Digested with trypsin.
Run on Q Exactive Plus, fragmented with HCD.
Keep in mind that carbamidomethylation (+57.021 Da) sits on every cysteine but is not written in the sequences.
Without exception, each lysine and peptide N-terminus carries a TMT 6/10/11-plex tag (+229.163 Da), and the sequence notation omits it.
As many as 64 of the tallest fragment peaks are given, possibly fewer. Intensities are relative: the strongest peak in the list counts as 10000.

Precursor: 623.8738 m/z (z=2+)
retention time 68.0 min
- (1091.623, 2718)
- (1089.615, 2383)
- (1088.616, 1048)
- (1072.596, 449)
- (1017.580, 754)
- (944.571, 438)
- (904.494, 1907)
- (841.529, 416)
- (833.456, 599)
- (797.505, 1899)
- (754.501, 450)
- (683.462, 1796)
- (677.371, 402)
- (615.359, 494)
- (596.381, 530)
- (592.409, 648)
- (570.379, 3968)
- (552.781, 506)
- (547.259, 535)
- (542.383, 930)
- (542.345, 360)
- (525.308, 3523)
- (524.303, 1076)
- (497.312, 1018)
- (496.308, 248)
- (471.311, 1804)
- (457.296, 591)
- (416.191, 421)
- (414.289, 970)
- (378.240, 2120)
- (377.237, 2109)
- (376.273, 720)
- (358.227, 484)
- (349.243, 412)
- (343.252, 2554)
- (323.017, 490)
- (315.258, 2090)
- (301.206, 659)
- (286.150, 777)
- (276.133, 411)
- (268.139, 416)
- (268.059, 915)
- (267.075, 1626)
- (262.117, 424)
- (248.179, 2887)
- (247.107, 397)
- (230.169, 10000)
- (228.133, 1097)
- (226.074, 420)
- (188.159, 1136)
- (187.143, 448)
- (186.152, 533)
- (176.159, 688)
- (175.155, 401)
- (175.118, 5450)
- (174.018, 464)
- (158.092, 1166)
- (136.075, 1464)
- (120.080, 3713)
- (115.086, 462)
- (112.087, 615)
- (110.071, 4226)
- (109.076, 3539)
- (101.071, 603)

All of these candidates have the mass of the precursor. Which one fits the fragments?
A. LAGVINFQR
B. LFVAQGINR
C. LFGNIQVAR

The peptide is LAGVINFQR (A).

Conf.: 99%
Peak assignments:
230.169: intact tag
175.118: y1
570.379: b4
120.080: imm(F)
343.252: b1
315.258: a1
904.494: y8
797.505: b6
471.311: b3
683.462: b5
158.092: y1-NH3
228.133: internal AGV
414.289: b2
542.383: a4
286.150: y2-NH3
112.087: imm(R-NH3)
101.071: imm(Q)
833.456: y7
547.259: y4-NH3
615.359: precursor-NH3^2
944.571: b7
677.371: y5